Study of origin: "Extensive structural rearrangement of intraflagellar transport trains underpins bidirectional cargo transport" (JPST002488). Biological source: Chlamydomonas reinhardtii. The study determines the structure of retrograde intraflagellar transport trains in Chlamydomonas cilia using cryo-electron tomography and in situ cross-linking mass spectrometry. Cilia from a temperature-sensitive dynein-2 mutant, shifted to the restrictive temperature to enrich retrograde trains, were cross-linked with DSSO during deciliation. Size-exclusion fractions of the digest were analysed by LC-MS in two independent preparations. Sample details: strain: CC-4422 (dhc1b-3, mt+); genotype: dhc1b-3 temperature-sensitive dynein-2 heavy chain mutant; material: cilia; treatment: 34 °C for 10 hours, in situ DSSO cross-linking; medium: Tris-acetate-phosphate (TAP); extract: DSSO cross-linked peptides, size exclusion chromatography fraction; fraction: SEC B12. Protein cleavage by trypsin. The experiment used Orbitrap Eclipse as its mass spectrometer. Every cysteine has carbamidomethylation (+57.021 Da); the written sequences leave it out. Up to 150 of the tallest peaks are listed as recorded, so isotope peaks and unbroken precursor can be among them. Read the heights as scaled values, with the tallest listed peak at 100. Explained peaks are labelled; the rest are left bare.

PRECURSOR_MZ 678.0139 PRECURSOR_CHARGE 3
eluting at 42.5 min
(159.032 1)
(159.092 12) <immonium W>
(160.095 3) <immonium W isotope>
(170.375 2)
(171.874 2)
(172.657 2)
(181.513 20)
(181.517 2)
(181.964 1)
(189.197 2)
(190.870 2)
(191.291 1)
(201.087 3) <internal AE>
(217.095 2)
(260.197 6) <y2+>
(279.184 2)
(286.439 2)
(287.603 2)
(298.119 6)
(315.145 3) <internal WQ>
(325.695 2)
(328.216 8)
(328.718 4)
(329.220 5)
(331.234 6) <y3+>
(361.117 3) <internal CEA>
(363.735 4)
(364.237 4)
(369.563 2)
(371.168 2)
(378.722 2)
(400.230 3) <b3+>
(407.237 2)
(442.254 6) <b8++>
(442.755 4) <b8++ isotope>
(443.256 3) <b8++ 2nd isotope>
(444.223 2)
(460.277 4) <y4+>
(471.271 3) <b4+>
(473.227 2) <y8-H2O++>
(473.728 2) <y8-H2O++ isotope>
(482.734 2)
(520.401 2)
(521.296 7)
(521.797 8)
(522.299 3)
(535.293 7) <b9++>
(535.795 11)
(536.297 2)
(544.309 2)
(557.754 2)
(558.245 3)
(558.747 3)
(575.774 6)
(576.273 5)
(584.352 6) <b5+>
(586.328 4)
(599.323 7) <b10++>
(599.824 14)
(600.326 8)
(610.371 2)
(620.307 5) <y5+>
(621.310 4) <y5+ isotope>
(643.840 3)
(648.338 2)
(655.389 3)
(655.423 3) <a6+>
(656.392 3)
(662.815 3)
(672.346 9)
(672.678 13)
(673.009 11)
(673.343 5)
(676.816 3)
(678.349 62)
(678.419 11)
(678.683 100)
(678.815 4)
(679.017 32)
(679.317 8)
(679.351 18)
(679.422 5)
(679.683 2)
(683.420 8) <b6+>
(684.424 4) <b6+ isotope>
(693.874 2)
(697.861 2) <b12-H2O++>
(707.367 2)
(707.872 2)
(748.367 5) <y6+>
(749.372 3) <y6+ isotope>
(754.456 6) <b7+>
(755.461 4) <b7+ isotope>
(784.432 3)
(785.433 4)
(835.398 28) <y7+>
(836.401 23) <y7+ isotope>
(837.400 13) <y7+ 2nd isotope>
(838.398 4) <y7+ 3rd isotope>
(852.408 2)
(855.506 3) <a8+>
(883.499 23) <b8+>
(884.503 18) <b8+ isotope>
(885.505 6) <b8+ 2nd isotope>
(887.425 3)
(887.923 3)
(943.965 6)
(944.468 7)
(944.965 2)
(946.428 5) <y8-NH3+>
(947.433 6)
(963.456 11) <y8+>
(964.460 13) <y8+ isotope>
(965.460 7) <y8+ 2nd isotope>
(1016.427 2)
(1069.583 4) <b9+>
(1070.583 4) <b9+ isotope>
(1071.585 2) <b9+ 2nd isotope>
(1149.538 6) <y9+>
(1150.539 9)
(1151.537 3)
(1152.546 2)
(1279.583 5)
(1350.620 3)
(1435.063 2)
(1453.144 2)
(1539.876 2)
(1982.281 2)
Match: RKDALVAEWQSQCEALK
ID confidence: almost certain
Bond coverage: 13 of 16
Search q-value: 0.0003
Protein: Cilia- and flagella-associated protein 100 (FAP100, A8I4E9)
Residues the ladder does not order: R1-D3, L16-K17